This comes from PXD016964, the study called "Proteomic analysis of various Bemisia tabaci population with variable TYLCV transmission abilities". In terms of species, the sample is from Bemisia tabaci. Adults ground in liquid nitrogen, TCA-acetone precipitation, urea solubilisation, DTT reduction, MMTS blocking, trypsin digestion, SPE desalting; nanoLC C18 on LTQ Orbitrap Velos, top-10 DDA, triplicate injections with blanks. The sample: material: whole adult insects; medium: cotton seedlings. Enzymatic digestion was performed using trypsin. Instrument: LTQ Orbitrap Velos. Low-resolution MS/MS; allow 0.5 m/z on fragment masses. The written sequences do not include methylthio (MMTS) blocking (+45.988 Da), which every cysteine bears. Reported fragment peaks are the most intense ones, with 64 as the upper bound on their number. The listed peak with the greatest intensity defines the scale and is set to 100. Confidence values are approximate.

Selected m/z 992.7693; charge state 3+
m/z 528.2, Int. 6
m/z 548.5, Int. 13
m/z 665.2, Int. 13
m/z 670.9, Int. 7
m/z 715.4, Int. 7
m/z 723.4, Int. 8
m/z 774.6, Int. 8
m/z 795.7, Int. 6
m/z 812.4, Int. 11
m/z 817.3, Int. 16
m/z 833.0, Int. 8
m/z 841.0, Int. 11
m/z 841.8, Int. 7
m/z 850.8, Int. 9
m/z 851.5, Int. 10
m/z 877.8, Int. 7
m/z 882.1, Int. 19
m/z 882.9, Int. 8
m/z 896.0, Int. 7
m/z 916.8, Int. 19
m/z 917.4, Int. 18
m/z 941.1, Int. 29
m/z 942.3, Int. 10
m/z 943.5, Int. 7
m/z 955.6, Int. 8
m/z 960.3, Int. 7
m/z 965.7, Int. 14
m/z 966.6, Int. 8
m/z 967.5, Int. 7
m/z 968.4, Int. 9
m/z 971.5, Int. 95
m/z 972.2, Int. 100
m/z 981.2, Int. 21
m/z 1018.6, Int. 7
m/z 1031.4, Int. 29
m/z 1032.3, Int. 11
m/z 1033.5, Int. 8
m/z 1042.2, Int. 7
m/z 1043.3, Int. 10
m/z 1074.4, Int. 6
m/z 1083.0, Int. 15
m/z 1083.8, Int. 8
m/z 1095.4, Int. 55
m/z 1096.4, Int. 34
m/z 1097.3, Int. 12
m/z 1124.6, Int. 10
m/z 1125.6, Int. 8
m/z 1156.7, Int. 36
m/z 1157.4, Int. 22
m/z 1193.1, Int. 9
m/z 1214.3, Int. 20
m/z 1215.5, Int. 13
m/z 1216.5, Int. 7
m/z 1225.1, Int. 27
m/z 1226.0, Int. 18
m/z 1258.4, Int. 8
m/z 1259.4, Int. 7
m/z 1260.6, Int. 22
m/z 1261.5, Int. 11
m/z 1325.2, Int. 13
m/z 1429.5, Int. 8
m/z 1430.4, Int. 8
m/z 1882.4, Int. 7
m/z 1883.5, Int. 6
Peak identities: 723.4 = y6; 1095.4 = y9; 548.5 = y9²⁺; 1258.4 = y10; 774.6 = y13²⁺; 882.1 = y16²⁺; 1018.6 = y19²⁺; 1083.0 = y20²⁺; 1156.7 = y21²⁺; 1225.1 = y22²⁺; 817.3 = y22³⁺; 1260.6 = y23²⁺; 841.0 = y23³⁺; 1325.2 = y24²⁺; 916.8 = y25³⁺; 528.2 = b5; 665.2 = b6; 812.4 = b7; 1042.2 = b9; 1214.3 = b11; 1429.5 = b14; 715.4 = b14²⁺; 670.9 = b13-H2O²⁺; 850.8 = b17-H2O²⁺; 1193.1 = b22-H2O²⁺; 941.1 = b8 or b18²⁺; 1096.4 = y9+i; 1215.5 = b11+i; 1259.4 = y10+i; 1430.4 = b14+i
Candidates:
1. [+42.0106]-ADVEAHFETGDSGASTTYPM[+15.9949]QCSALRK (99%)
Modified residues: acetylation on the N-terminus and oxidation on M20
Chemical formula: C123H190N34O46S3
Calculated monoisotopic mass: 2975.2736 Da
Matched intensity: 47%
Bonds covered: 13 of 26
Measured neutral mass: 2975.286 Da